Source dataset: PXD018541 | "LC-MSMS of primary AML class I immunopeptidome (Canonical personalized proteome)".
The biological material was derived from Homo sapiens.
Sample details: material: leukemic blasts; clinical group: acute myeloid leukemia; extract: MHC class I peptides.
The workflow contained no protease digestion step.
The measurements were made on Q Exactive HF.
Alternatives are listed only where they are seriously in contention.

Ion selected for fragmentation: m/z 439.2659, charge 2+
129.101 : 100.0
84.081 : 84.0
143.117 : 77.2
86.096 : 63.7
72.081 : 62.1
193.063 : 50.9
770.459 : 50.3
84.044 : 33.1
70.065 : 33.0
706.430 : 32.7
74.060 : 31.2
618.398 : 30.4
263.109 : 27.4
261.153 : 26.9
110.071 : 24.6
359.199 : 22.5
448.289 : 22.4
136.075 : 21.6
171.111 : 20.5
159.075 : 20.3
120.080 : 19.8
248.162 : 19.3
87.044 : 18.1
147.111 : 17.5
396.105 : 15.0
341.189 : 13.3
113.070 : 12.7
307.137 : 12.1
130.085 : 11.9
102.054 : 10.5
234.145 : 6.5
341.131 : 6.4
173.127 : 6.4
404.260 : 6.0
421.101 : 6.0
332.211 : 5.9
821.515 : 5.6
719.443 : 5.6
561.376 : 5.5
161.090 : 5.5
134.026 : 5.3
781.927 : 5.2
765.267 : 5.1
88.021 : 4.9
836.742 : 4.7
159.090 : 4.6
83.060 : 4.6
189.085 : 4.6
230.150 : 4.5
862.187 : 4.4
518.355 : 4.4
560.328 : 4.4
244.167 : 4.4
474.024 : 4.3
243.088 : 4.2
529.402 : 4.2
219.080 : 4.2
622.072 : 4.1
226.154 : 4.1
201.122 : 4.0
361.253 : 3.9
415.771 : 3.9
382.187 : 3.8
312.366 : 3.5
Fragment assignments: 84.081: imm. K-NH3 | 86.096: imm. L/I | 74.060: imm. T | 618.398: y6 | 448.289: y4 | 159.075: b2 | 248.162: y2 | 147.111: y1 | 130.085: y1-NH3 | 719.443: y7 | 561.376: y5 | 230.150: y2-H2O | 361.253: y3
Plausible peptides:
1. ASTGLSLTK, confident
Mods: none
Elemental formula: C37H68N10O14
Calculated monoisotopic mass: 876.4916 Da
Mass error: +29.1 ppm
Intensity explained: 28%
Backbone bonds with an ion: 7 of 8
Species: Homo sapiens